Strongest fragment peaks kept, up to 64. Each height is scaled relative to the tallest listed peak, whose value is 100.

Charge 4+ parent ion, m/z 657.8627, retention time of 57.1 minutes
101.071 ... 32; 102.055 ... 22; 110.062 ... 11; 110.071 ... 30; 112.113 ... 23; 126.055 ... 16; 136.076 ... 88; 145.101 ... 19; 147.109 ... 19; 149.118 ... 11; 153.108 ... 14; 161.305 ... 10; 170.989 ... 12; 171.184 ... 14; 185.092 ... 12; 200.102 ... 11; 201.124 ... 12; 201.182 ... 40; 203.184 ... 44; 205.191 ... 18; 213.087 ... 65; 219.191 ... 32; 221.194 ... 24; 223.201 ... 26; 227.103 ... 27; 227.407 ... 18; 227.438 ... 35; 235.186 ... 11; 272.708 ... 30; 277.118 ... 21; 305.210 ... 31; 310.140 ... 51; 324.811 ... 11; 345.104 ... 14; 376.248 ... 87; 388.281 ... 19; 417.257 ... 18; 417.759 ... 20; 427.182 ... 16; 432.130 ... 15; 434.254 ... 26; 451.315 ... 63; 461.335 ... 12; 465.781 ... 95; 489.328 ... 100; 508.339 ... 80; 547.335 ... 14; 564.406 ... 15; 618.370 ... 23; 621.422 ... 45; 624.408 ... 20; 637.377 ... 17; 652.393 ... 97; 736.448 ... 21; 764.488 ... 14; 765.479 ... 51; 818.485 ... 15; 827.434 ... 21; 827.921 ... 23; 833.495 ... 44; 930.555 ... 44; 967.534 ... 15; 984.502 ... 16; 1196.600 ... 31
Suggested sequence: (itraq8)-ALYLSDNDFEILPPDIGK(itraq8) [almost certain]
Modifications: an iTRAQ 8-plex tag on the N-terminus and an iTRAQ 8-plex tag on K18
Calculated monoisotopic mass: 2627.4308 Da
Share of listed intensity explained: 60%
Cleavages seen: 12 of 17
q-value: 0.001
Order not fixed by the main ion series: S5-D6, N7-D8, F9-L12
Matched peaks: 451.315 [y1], 508.339 [y2], 621.422 [y3], 736.448 [y4], 833.495 [y5], 417.257 [y5^2+], 930.555 [y6], 465.781 [y6^2+], 376.248 [b1], 489.328 [b2], 652.393 [b3], 765.479 [b4], 967.534 [b6], 1196.600 [b8], 461.335 [a2], 624.408 [a3], 185.092 [internal-PD-CO], 201.124 [internal-LS], 213.087 [internal-PD], 277.118 [internal-FE], 310.140 [internal-PPD], 345.104 [internal-DND], 102.055 [Imm-E], 136.076 [Imm-Y], 305.210 [intact tag], 417.759 [y5^2+ 13C]

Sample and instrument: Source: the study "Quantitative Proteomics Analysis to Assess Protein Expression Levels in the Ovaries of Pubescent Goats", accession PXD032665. Species sampled: Capra hircus. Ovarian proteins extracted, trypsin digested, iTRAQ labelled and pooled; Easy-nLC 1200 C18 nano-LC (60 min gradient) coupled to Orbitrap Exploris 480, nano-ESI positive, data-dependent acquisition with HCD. Experimental condition: strain: Anhui white goat; material: ovary; itraq mix: prepubertal and pubertal ovaries. Proteins were proteolysed with trypsin.